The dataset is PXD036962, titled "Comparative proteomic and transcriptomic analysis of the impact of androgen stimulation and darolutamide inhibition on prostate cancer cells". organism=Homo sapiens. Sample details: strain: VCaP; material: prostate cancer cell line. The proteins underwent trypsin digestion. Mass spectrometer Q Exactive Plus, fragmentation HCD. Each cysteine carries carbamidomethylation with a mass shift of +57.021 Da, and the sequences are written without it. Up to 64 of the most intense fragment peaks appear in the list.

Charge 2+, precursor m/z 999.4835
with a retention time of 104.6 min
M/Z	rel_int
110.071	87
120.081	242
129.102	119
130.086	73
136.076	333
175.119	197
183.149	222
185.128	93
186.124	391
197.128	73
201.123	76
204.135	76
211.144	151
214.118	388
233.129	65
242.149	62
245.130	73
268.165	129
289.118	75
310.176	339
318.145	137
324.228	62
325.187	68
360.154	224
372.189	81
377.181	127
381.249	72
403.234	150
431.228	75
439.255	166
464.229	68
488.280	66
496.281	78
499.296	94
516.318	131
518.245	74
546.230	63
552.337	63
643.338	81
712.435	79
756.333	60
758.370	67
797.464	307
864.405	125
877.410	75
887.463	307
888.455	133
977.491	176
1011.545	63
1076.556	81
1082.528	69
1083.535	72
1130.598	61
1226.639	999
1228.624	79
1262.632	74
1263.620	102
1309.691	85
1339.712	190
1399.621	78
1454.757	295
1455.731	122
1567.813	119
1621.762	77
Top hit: NVYPFDWVIMNMVQNK (confidence 90%)
PTMs: none; Theoretical neutral mass: 1996.9539 Da; Precursor error: -0.7 ppm; Matched intensity: 28%; Cleavages seen: 7 of 15; From protein: Dedicator of cytokinesis protein 1 (DOCK1, Q14185); Position in protein: 979-994; Measured neutral mass: 1996.952 Da; Stretches of unproven order: N1-V2, P4-D6, M10-M12, V13-K16
Assigned peaks: y4 (488.280); y7 (864.405); y8 (977.491); y9 (1076.556); y10 (1262.632); b2 (214.118); b3 (377.181); y1-H2O (129.102); y1-NH3 (130.086); y3-NH3 (372.189); b3-NH3 (360.154); a2 (186.124); internal PFDW (546.230); immonium F (120.081); immonium Y (136.076)
Likely interfering peptide: YGPLLDLPELPFPELER [z=2] - y1 (175.119); b3 (318.145); b4 (431.228); y5 (643.338); y7 (887.463); y10 (1226.639); y12 (1454.757)